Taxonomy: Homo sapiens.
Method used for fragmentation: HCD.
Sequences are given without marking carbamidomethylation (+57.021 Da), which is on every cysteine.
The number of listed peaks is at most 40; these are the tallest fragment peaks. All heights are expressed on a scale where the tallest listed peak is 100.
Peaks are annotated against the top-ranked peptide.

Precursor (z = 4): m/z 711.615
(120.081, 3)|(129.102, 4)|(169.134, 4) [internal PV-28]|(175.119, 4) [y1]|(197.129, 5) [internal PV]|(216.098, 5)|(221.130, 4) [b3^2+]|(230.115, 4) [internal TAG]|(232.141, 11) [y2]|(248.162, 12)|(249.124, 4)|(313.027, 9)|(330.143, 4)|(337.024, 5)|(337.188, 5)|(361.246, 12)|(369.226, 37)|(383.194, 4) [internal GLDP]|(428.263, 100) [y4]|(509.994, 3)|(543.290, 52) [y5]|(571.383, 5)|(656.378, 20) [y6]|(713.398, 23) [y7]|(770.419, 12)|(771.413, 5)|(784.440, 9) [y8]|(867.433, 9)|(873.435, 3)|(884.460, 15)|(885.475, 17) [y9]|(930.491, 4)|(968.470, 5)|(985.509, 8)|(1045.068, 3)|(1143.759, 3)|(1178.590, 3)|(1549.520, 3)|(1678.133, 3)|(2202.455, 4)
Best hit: (+43.01)-QIRDARKACGDSTLTQ(+0.98)ITAGLDPVGR
P(correct): 50%
Other contenders: (+43.01)-Q(+0.98)IRDARKACGDSTLTQITAGLDPVGR (30%); (+43.01)-QIRDARKACGDSTLTQITAGLDPVGR as its M+1 isotope (10%)
From protein: Guanine nucleotide-binding protein G(I)/G(S)/G(T) subunit beta-2 (GNB2, P62879) | Organism: Homo sapiens